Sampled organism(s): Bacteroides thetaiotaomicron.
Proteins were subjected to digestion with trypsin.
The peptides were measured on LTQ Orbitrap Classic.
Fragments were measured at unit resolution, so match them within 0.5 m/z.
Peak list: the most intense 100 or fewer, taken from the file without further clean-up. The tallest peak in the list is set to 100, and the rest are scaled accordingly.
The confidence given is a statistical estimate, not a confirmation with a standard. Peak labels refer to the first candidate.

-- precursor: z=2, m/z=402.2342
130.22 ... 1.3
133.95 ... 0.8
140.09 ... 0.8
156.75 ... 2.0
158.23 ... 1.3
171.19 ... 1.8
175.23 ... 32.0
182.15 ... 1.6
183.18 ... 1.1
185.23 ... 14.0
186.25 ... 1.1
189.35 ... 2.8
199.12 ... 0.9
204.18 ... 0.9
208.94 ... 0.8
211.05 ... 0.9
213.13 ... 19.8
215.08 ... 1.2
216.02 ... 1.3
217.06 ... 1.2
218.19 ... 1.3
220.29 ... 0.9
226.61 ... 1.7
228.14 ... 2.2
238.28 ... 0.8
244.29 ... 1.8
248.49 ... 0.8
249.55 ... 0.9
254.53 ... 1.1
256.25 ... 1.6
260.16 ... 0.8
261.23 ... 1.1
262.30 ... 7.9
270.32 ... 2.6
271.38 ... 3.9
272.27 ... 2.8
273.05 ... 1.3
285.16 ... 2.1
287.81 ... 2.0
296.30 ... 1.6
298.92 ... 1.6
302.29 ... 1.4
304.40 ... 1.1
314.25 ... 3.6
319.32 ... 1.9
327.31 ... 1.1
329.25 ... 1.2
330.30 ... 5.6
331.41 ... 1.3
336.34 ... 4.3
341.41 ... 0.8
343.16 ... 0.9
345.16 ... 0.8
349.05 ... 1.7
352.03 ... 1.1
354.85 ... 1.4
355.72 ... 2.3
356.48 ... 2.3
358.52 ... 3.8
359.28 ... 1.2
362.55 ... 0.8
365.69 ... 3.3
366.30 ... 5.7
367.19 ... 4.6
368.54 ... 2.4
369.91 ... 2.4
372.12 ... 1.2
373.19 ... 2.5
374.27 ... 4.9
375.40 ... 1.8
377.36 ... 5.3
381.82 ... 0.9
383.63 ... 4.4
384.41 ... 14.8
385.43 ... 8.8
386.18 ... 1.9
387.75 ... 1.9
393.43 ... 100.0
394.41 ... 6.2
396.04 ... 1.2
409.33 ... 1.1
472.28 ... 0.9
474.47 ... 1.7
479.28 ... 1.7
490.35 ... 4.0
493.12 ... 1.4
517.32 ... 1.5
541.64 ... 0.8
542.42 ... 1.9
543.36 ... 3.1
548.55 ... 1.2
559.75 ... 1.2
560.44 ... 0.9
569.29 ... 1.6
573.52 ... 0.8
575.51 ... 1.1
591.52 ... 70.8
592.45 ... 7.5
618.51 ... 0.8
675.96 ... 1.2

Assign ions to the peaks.
y1 175.23, y2 262.30, y3 377.36, y4 490.35, y5 591.52, b2 213.13, b3 314.25, a2 185.23, p-H2O++ 393.43, y5 iso1 592.45

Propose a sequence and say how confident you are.
LVTLDSR
Match probability: 90%

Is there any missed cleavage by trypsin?
No missed sites.

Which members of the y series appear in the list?
y1, y2, y3, y4 and y5.

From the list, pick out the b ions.
b2 and b3.